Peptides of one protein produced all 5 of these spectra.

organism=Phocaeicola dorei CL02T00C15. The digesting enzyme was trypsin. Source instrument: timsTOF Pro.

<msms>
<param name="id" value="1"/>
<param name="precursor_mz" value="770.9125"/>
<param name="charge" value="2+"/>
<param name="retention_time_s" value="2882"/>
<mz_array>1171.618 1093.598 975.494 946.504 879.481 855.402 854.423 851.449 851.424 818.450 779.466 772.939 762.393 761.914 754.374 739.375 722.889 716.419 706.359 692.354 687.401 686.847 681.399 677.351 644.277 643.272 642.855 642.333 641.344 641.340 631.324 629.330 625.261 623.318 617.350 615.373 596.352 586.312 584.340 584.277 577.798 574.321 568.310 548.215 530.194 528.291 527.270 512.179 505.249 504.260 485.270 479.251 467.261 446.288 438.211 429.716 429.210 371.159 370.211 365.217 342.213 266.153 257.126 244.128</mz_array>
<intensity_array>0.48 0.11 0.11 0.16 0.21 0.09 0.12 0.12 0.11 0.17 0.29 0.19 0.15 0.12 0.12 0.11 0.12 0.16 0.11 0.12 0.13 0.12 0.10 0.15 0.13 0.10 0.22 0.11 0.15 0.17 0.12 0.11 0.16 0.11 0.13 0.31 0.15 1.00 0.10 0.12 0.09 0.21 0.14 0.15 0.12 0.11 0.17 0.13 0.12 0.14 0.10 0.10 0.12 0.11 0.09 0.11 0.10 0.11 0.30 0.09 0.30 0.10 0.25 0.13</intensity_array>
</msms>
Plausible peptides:
1. AANLPQQMIENIAK - confident
Annotation: 586.312 (y10++), 1171.618 (y10+), 370.211 (b4+), 342.213 (a4+), 257.126 (b3+), 642.855 (y11++), 574.321 (y5+), 818.450 (y7+), 946.504 (y8+), 762.393 (prec-NH3++), 687.401 (y6+), 761.914 (prec-H2O++), 467.261 (b5+), 854.423 (b8+), 706.359 (b7-NH3+), 577.798 (y10-NH3++)

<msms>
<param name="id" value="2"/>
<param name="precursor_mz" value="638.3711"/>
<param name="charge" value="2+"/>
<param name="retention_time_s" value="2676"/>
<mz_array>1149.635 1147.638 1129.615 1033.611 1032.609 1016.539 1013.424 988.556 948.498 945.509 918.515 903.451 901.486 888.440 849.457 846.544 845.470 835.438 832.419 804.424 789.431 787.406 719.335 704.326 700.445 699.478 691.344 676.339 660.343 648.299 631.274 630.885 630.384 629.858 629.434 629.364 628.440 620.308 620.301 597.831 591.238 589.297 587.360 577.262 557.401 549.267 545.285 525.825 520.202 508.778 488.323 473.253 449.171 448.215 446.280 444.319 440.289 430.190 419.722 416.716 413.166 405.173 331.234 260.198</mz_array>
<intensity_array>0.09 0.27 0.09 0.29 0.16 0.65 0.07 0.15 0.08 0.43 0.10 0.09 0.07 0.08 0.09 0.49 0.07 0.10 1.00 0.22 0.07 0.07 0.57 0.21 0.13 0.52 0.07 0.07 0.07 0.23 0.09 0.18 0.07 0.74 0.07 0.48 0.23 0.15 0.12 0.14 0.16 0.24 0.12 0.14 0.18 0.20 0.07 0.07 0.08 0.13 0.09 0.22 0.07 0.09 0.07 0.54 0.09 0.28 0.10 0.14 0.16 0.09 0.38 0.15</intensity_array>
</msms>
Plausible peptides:
1. KDGEFAAIIALK - confident
Annotation: 832.419 (b8+), 629.858 (prec-NH3++), 1016.539 (b10+), 719.335 (b7+), 444.319 (y4+), 699.478 (y7+), 846.544 (y8+), 629.364 (prec-H2O++), 945.509 (b9+), 331.234 (y3+), 430.190 (b4+), 1147.638 (y11+), 648.299 (b6+), 628.440 (y6+), 804.424 (a8+), 473.253 (b9++), 549.267 (a5+), 557.401 (y5+), 413.166 (b4-NH3+), 1032.609 (y10+), 260.198 (y2+), 577.262 (b5+), 416.716 (b8++), 508.778 (b10++), 620.301 (a6+), 1129.615 (b11+), 631.274 (b6-NH3+), 691.344 (a7+)

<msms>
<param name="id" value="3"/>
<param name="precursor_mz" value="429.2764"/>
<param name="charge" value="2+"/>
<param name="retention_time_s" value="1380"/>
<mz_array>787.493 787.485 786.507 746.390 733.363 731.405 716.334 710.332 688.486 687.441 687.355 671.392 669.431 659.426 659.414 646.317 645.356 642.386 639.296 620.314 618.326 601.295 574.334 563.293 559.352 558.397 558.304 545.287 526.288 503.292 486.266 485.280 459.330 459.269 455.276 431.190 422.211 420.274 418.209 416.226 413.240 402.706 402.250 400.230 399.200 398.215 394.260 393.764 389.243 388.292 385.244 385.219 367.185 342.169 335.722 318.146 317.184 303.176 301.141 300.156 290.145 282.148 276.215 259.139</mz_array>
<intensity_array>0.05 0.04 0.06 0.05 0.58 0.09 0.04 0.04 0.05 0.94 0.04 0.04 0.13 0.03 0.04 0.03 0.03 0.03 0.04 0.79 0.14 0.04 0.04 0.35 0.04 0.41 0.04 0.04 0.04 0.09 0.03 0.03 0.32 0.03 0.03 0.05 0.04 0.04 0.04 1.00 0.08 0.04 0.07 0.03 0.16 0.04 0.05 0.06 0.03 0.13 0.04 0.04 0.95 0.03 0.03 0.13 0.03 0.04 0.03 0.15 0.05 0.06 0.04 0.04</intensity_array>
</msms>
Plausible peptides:
1. AVEVALKK - confident
Annotation: 687.441 (y6+), 558.397 (y5+), 459.330 (y4+), 300.156 (b3+), 669.431 (y6-H2O+), 388.292 (y3+), 413.240 (internal-EVAL), 282.148 (b3-H2O+), 786.507 (y7+), 420.274 (prec-H2O++), 385.244 (y7-NH3++)

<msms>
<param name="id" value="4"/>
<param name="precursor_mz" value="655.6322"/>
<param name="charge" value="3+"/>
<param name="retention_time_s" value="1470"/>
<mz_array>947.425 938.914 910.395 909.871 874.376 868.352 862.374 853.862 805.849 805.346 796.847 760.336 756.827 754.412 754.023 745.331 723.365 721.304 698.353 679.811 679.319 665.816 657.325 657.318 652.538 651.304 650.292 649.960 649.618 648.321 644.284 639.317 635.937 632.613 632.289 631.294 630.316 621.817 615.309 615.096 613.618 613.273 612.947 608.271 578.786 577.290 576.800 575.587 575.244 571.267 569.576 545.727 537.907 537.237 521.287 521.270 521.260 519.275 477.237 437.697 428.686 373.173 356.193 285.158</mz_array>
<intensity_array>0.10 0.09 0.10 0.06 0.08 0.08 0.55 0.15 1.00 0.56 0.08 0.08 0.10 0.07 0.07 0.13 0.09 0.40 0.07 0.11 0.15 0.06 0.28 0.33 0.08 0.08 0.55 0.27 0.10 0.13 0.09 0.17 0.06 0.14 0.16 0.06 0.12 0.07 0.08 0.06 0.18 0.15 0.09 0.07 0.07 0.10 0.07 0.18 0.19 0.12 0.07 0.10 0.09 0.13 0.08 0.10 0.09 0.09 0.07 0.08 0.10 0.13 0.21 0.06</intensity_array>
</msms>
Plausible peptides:
1. AGINPAHVDSEEHMESNK - confident
Annotation: 805.849 (y14++ 13C), 805.346 (y14++), 650.292 (prec-NH3+++ 13C), 862.374 (y15++), 721.304 (y12++), 649.960 (prec-NH3+++), 356.193 (b4+), 679.319 (b13++), 853.862 (y15-NH3++), 373.173 (y6++), 745.331 (y6+), 649.618 (prec-H2O+++), 910.395 (y16-NH3++), 545.727 (y9++), 428.686 (y7-H2O++), 947.425 (y17++), 756.827 (y13++), 612.947 (y16+++), 938.914 (y17-NH3++), 796.847 (y14-NH3++), 874.376 (y7+), 437.697 (y7++), 608.271 (y5+), 477.237 (y4+), 285.158 (internal-GIN)

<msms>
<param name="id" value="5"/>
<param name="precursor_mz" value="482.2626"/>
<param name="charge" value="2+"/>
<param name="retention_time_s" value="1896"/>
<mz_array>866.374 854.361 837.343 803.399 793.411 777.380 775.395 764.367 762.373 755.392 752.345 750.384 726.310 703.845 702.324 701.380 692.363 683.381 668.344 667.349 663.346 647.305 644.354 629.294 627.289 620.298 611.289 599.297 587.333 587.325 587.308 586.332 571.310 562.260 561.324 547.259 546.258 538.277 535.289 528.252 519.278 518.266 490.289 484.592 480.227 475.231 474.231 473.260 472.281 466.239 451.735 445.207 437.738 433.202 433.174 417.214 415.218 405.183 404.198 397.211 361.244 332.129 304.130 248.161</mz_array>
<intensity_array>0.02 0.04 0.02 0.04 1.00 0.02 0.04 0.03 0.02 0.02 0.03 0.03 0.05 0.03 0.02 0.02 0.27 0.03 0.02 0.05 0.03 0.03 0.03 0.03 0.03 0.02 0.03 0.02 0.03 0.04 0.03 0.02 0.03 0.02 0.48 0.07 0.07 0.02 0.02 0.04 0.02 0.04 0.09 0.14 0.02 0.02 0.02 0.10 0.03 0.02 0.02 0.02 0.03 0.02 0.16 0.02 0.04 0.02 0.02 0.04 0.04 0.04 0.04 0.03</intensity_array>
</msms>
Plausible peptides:
1. AVTMAEITK - confident
Annotation: 793.411 (y7+), 561.324 (y5+), 692.363 (y6+), 433.174 (internal-TMAE), 473.260 (prec-H2O++), 490.289 (y4+), 332.129 (internal-MAE), 397.211 (y7++), 304.130 (internal-TMA), 415.218 (internal-AEIT), 775.395 (y7-H2O+), 361.244 (y3+), 248.161 (y2+), 472.281 (y4-H2O+), 437.738 (y8-H2O++), 474.231 (b5+)

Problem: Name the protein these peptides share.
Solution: Elongation factor Ts (tsf, A0A5C6K7X8).

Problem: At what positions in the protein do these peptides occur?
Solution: AVTMAEITK (2-10), KDGEFAAIIALK (65-76), AVEVALKK (217-224), AGINPAHVDSEEHMESNK (225-242), AANLPQQMIENIAK (267-280).

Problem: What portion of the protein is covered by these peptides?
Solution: Residues covered: 61; residues in the protein: 329; coverage: 19%.